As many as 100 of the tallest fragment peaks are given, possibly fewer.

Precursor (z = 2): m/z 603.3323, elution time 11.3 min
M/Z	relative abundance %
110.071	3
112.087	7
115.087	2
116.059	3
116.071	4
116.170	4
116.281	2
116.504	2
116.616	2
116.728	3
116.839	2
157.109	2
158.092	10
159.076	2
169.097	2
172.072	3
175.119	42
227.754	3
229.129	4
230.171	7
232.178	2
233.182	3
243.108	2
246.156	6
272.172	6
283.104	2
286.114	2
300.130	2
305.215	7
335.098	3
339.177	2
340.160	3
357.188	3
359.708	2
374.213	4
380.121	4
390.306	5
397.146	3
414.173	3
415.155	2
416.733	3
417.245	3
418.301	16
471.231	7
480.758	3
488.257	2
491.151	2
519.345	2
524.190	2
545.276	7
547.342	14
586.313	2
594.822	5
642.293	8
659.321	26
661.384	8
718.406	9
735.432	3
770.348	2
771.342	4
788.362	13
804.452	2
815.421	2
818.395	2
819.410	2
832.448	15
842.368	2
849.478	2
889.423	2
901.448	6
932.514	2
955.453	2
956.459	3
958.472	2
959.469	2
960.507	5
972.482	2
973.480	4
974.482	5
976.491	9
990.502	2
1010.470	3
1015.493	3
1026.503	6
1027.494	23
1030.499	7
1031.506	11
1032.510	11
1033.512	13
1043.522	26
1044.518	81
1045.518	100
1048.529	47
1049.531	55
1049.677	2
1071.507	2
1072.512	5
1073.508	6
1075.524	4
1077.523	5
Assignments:
175.12	y1
246.16	y2
374.21	y3
488.26	y4
545.28	y5
659.32	y6
788.36	y7
418.30	b1
547.34	b2
661.38	b3
718.41	b4
832.45	b5
960.51	b6
157.11	y1-H2O
158.09	y1-NH3
229.13	y2-NH3
357.19	y3-NH3
471.23	y4-NH3
642.29	y6-NH3
770.35	y7-H2O
771.34	y7-NH3
815.42	b5-NH3
390.31	a1
519.35	a2
804.45	a5
932.51	a6
594.82	precursor-NH3^2+
286.11	NGN internal
300.13	GNQ internal
414.17	NGNQ internal
415.16	ENGN internal
112.09	immonium R-NH3
305.22	whole tag
Match: (+304.21)-LENGNQAR
Confidence: 0.99
Elemental formula: C43[13C]7H85N15[15N]2O17
Calculated monoisotopic mass: 1204.6485 Da
Precursor mass error: +1.3 ppm
Bond coverage: 7 of 7
Taxon: Homo sapiens
Neutral mass: 1204.650 Da
Order taken from the database: none

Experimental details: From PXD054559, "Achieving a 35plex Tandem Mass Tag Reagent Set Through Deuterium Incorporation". Sample from Homo sapiens. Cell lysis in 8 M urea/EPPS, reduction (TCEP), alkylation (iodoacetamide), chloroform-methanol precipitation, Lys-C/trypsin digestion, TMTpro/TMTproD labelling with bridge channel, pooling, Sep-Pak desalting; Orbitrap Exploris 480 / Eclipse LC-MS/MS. Conditions of this sample: material: cells. Cleavage enzyme: trypsin. The peptide ions were fragmented by HCD.